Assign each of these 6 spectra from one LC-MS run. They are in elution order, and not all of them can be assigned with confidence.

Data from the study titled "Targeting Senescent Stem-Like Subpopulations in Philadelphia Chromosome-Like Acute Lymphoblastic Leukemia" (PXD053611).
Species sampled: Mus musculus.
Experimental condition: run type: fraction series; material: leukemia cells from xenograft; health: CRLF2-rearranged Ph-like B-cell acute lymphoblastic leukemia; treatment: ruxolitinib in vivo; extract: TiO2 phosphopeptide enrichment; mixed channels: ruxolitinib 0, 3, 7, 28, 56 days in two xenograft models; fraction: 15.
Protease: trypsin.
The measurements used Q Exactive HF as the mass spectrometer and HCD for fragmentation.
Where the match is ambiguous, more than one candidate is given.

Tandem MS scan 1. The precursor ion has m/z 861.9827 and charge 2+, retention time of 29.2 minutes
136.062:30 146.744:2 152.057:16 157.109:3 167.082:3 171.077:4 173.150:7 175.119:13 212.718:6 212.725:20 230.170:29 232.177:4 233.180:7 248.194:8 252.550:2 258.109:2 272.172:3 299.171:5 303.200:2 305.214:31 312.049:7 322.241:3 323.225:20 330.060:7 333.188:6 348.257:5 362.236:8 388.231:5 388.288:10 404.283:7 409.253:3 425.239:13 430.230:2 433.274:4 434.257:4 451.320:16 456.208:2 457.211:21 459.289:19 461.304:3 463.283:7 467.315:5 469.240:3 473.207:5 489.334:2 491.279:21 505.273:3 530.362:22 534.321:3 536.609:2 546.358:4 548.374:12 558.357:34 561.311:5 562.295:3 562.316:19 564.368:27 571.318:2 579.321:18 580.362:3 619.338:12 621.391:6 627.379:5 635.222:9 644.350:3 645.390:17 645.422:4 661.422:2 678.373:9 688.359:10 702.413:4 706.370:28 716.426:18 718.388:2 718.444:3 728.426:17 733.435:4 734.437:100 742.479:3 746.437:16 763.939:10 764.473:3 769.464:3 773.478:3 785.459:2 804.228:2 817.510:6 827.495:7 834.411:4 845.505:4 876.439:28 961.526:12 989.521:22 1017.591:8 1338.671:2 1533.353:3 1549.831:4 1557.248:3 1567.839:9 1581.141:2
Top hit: (tmtpro)-GEAGSP(ox)GIP(ox)GP(ox)K(tmtpro) - leaning, 75%
What each peak is: 734.437 -> y4+ | 305.214 -> tag ion | 706.370 -> b5+ | 876.439 -> b7+ | 564.368 -> y2+ | 989.521 -> b8+ | 491.279 -> b2+ | 562.316 -> b3+ | 716.426 -> y4-H2O+ | 451.320 -> y1+ | 619.338 -> b4+ | 961.526 -> a8+ | 688.359 -> b5-H2O+ | 678.373 -> a5+ | 362.236 -> b1+ | 1017.591 -> y7+ | 463.283 -> a2+ | 621.391 -> y3+ | 546.358 -> y2-H2O+ | 534.321 -> a3+ | 258.109 -> internal-EAG

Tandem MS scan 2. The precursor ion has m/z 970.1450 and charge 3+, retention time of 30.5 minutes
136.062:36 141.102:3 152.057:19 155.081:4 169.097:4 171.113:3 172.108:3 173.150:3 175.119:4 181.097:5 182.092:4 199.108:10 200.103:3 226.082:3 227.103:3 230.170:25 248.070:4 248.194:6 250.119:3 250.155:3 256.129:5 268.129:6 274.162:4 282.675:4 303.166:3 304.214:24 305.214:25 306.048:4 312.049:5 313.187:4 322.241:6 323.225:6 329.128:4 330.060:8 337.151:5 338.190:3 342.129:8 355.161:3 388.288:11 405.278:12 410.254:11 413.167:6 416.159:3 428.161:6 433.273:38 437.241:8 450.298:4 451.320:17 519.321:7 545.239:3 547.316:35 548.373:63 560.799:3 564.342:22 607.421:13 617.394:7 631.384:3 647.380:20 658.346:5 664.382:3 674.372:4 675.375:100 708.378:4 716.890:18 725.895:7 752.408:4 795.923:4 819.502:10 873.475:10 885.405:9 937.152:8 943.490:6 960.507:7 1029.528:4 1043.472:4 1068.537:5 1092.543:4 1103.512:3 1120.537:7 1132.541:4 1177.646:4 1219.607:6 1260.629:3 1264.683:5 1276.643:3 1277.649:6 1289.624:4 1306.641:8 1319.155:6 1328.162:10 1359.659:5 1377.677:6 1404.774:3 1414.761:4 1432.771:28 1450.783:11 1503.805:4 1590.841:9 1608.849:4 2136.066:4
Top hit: (tmtpro)-QNQPTSC(cam)VSAPASSETSRS(ph)PK(tmtpro) with an M+1 precursor - leaning, 80% / (tmtpro)-QNQPTSC(cam)VSAPASSETS(ph)RSPK(tmtpro) with an M+1 precursor - doubtful, 10% / (tmtpro)-QNQPTSC(cam)VSAPASSET(ph)SRSPK(tmtpro) with an M+1 precursor - doubtful, 5% / (tmtpro)-QNQPTSC(cam)VSAPASS(ph)ETSRSPK(tmtpro) with an M+1 precursor - doubtful, 5%
The peaks do not settle the modification site.
Protein match: E3 SUMO-protein ligase RanBP2 (Ranbp2, Q9ERU9)
What each peak is, assuming the first: 675.375 -> b3+ | 548.373 -> y2+ | 433.273 -> b1+ | 547.316 -> b2+ | 1432.771 -> y11-H3PO4+ | 305.214 -> tag ion | 647.380 -> a3+ | 716.890 -> y11-H3PO4++ | 451.320 -> y1+ | 405.278 -> a1+ | 199.108 -> internal-PT | 873.475 -> b5+ | 1590.841 -> y13-H3PO4+ | 1306.641 -> b9+ | 937.152 -> prec-H3PO4+++ | 1120.537 -> b7+ | 960.507 -> b6+ | 519.321 -> a2+ | 617.394 -> y3-H3PO4+ | 1219.607 -> b8+ | 1377.677 -> b10+ | 658.346 -> b3-NH3+ | 1264.683 -> y9-H3PO4+ | 181.097 -> internal-PT-H2O | 256.129 -> internal-SAP | 1359.659 -> b10-H2O+ | 752.408 -> y12-H3PO4++ | 1177.646 -> y8-H3PO4+ | 795.923 -> y13-H3PO4++ | 1503.805 -> y12-H3PO4+ | 169.097 -> internal-AP | 248.070 -> internal-SC(cam) | 1092.543 -> a7+ | 545.239 -> internal-PTSC(cam)V | 171.113 -> internal-PT-CO | 141.102 -> internal-AP-CO | 1103.512 -> b7-NH3+

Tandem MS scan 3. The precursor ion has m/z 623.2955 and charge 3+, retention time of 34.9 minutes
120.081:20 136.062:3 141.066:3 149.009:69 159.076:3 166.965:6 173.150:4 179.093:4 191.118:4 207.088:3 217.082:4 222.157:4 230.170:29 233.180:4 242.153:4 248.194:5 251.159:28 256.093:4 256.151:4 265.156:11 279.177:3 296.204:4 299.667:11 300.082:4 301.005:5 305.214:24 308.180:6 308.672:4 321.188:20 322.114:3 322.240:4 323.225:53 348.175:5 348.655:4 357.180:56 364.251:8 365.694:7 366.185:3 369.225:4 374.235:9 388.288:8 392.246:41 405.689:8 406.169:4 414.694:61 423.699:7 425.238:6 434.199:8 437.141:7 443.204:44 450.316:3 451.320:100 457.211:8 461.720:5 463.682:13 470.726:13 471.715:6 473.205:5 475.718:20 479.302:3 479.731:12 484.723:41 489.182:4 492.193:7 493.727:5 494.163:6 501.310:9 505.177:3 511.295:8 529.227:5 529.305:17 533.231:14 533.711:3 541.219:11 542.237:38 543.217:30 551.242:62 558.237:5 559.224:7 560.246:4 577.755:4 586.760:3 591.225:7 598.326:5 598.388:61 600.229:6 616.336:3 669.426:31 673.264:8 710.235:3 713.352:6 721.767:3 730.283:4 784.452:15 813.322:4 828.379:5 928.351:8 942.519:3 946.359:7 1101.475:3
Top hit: (tmtpro)-SHSDN(deam)GT(ph)DAFK(tmtpro) - leaning, 70%
What each peak is: 451.320 -> y1+ | 551.242 -> b8-H3PO4++ | 598.388 -> y2+ | 414.694 -> b5-H2O++ | 357.180 -> b4-H2O++ | 443.204 -> b6-H2O++ | 392.246 -> b1+ | 669.426 -> y3+ | 305.214 -> tag ion | 120.081 -> immonium F | 529.305 -> b2+ | 784.452 -> y4+ | 265.156 -> b2++ | 299.667 -> b3-H2O++ | 501.310 -> a2+ | 511.295 -> b2-H2O+ | 364.251 -> a1+ | 591.225 -> b8-H2O++ | 423.699 -> b5++ | 713.352 -> b4-H2O+ | 600.229 -> b8++ | 598.326 -> b3-H2O+ | 493.727 -> b7-H3PO4++ | 828.379 -> b5-H2O+ | 256.151 -> b2-H2O++ | 308.672 -> b3++ | 366.185 -> b4++ | 586.760 -> b9-H3PO4++ | 616.336 -> b3+ | 533.711 -> b7-H2O++ | 1101.475 -> b8-H3PO4+

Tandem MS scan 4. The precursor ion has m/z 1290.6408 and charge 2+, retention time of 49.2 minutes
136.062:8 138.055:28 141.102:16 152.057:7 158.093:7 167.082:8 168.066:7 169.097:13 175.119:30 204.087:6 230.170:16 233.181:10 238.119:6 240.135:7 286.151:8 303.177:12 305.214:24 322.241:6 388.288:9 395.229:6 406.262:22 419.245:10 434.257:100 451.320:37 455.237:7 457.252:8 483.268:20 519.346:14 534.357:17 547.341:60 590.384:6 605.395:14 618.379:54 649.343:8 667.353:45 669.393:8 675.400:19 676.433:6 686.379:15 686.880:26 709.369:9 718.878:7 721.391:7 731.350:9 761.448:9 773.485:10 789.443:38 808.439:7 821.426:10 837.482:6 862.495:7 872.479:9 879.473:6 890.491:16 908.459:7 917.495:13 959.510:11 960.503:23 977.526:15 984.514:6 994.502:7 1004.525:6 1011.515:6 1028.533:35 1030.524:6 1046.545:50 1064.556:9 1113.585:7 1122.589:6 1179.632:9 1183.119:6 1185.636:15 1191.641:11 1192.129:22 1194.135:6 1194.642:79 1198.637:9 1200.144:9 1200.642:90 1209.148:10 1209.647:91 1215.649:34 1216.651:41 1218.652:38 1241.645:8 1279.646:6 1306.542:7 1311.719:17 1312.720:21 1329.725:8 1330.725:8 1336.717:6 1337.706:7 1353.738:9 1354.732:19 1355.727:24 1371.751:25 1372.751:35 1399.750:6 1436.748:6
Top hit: (tmtpro)-ELAGNTSSPPLS(ph)PGRPSPM(ox)QR with an M+1 precursor - tentative, 55% / (tmtpro)-ELAGNTSSPPLSPGRPS(ph)PM(ox)QR with an M+1 precursor - doubtful, 30% / (tmtpro)-ELAGNTSSPPLS(ph)PGRPSP(ox)MQR with an M+1 precursor - doubtful, 5% / (tmtpro)-ELAGNTSSPPLS(ph)PGRP(ox)SPMQR with an M+1 precursor - doubtful, 5%
The peaks do not settle the modification site.
Protein match: BCL11 transcription factor A (Bcl11a, Q9QYE3)
What each peak is, assuming the first: 434.257 -> b1+ | 547.341 -> b2+ | 618.379 -> b3+ | 1046.545 -> b8-H2O+ | 667.353 -> y6-CH4SO+ | 789.443 -> b5+ | 1372.751 -> b11+ isotope | 175.119 -> y1+ | 1371.751 -> b11+ | 1355.727 -> b11-H2O+ 2nd isotope | 305.214 -> tag ion | 960.503 -> b7-NH3+ | 406.262 -> a1+ | 483.268 -> y4-CH4SO+ | 1354.732 -> b11-H2O+ isotope | 675.400 -> b4+ | 890.491 -> b6+ | 977.526 -> b7+ | 519.346 -> a2+ | 303.177 -> y2+ | 959.510 -> b7-H2O+ | 1064.556 -> b8+ | 709.369 -> y13-H3PO4++ | 1353.738 -> b11-H2O+ | 731.350 -> y6+ | 761.448 -> a5+ | 872.479 -> b6-H2O+ | 1241.645 -> b10-NH3+ | 286.151 -> y2-NH3+ | 158.093 -> y1-NH3+ | 862.495 -> a6+ | 395.229 -> internal-SPPL | 590.384 -> a3+

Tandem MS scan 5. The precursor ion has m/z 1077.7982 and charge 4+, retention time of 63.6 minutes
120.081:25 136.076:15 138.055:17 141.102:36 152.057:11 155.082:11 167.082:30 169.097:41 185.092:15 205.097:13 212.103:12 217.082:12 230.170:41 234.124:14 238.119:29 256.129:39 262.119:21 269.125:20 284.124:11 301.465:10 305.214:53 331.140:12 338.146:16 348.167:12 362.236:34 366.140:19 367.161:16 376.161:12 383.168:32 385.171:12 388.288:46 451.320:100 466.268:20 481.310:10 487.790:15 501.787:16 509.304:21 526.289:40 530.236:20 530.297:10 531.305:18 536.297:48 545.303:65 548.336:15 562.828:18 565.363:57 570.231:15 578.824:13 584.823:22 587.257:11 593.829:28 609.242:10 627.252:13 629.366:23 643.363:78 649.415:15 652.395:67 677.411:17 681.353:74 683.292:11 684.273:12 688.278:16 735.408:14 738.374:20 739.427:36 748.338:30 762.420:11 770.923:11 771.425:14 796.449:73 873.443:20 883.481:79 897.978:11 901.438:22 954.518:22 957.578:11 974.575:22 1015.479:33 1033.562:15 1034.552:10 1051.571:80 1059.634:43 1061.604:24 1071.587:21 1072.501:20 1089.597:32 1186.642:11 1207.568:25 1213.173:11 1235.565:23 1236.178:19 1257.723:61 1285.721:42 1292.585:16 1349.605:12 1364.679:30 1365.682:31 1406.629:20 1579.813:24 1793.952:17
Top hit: (tmtpro)-RASAGPSASPVPSAPSS(ph)PRPAAALPASESTDPASGSSNK(tmtpro) with an M+2 precursor - tentative, 55% / (tmtpro)-RASAGPSASPVPSAPS(ph)SPRPAAALPASESTDPASGSSNK(tmtpro) with an M+2 precursor - doubtful, 10% / (tmtpro)-RASAGPSASPVPSAPSSPRPAAALPASES(ph)TDPASGSSNK(tmtpro) with an M+2 precursor - doubtful, 10% / (tmtpro)-RASAGPSASPVPSAPSSPRPAAALPAS(ph)ESTDPASGSSNK(tmtpro) with an M+2 precursor - doubtful, 10%
The peaks do not settle the modification site.
Protein match: Terminal nucleotidyltransferase 4B (Tent4b, Q68ED3)
What each peak is, assuming the first: 451.320 -> y1+ | 1051.571 -> y8+ | 883.481 -> y6+ | 643.363 -> b11++ | 796.449 -> y5+ | 652.395 -> y3+ | 545.303 -> b9++ | 1257.723 -> a11+ | 565.363 -> y2+ | 305.214 -> tag ion | 536.297 -> b9-H2O++ | 1285.721 -> b11+ | 526.289 -> y8++ | 256.129 -> internal-PSA | 739.427 -> y4+ | 1089.597 -> b9+ | 238.119 -> internal-PSA-H2O | 593.829 -> b10++ | 1061.604 -> a9+ | 954.518 -> y7+ | 584.823 -> b10-H2O++ | 1071.587 -> b9-H2O+ | 466.268 -> b7++ | 1793.952 -> b17-H3PO4+ | 501.787 -> b8++ | 1033.562 -> y8-H2O+ | 548.336 -> y2-NH3+ | 771.425 -> b14++ isotope | 735.408 -> b13++ | 385.171 -> internal-PASE | 1186.642 -> b10+ | 770.923 -> b14++ | 284.124 -> internal-DPA | 1034.552 -> y8-NH3+

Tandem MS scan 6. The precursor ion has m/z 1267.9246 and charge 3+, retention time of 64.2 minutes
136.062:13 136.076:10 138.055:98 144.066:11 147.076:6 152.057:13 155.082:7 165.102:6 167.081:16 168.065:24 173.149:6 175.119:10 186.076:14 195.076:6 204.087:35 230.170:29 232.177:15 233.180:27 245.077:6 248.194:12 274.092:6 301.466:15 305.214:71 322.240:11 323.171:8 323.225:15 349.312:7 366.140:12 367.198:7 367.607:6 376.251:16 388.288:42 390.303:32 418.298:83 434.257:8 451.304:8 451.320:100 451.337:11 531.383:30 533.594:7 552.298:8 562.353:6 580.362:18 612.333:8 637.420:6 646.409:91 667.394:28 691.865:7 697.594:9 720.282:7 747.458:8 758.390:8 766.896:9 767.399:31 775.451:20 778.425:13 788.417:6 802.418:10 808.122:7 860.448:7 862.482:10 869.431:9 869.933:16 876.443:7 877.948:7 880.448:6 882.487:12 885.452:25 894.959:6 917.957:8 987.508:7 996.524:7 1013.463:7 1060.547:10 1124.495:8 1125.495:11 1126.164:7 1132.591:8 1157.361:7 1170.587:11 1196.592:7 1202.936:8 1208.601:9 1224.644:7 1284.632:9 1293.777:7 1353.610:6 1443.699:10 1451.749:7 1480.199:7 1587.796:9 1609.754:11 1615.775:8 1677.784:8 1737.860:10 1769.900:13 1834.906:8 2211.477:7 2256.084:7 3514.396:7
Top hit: (tmtpro)-LLDESES(ph)AASSRAPS(ph)PPPTASNSSNSQSEK(tmtpro) with an M+2 precursor - leaning, 75% / (tmtpro)-LLDESESAAS(ph)SRAPS(ph)PPPTASNSSNSQSEK(tmtpro) with an M+2 precursor - doubtful, 10% / (tmtpro)-LLDESESAASS(ph)RAPS(ph)PPPTASNSSNSQSEK(tmtpro) with an M+2 precursor - doubtful, 10%
The peaks do not settle the modification site.
Protein match: Mesoderm induction early response protein 1 (Mier1, Q5UAK0)
What each peak is, assuming the first: 451.320 -> y1+ | 646.409 -> b3+ | 418.298 -> b1+ | 305.214 -> tag ion | 390.303 -> a1+ | 767.399 -> b12-H3PO4++ isotope | 531.383 -> b2+ | 667.394 -> y3+ | 775.451 -> b4+ | 580.362 -> y2+ | 869.933 -> y14++ isotope | 778.425 -> y4-NH3+ | 882.487 -> y5+ | 1170.587 -> y8+ | 1060.547 -> b7-H3PO4+ | 802.418 -> b13-H3PO4++ | 862.482 -> b5+ | 1737.860 -> y14+ | 766.896 -> b12-H3PO4++ | 869.431 -> y14++ | 1284.632 -> y9+ | 747.458 -> a4+ | 917.957 -> y15++ | 1834.906 -> y15+ | 367.198 -> internal-PPTA | 996.524 -> y6+ | 562.353 -> y2-H2O+